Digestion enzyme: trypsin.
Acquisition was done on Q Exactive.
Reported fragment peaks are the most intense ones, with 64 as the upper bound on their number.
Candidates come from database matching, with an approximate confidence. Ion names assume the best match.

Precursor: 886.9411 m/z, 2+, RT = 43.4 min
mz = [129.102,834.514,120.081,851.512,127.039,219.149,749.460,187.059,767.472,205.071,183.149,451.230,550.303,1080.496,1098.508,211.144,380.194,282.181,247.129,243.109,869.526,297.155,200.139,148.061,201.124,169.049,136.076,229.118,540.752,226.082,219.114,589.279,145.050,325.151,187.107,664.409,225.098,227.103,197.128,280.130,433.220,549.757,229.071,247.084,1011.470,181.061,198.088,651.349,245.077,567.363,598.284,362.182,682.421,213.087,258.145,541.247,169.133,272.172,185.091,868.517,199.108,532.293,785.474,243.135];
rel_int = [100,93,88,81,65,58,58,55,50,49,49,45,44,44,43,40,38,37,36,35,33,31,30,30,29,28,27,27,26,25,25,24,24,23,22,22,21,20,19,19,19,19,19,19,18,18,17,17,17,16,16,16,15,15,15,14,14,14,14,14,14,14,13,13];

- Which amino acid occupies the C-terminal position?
  It is glutamate (E).

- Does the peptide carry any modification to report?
  No modification to report.

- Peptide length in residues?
  Residue count: 17.

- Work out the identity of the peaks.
  y1 +E (148.061); y2 +V (247.129); b2 +EL (243.135); b3 +H (380.194); b4 +A (451.230); b5 +V (550.303); b6 +T (651.349); b10 (1011.470); b11 +S (1098.508); b11(2+) (549.757); b12(2+) +P (598.284); y2-18 (229.118); b3-18 (362.182); b4-18 (433.220); b5-18 (532.293); b11-18 (1080.496); b11-18(2+) (540.752); b12-18(2+) (589.279); int PLA (282.181); imm F (120.081)

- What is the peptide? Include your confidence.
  {"ELHAVTTGSDSPLAFVE": "near certain, 99%"}

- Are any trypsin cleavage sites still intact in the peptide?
  It has none.

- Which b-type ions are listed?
  b2, b3, b4, b5, b6, b10, b11 and b12.

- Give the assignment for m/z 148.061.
  The peak at m/z 148.061 is assigned to y1, which represents the last residue (E), charge 1+.

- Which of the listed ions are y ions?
  y1 and y2.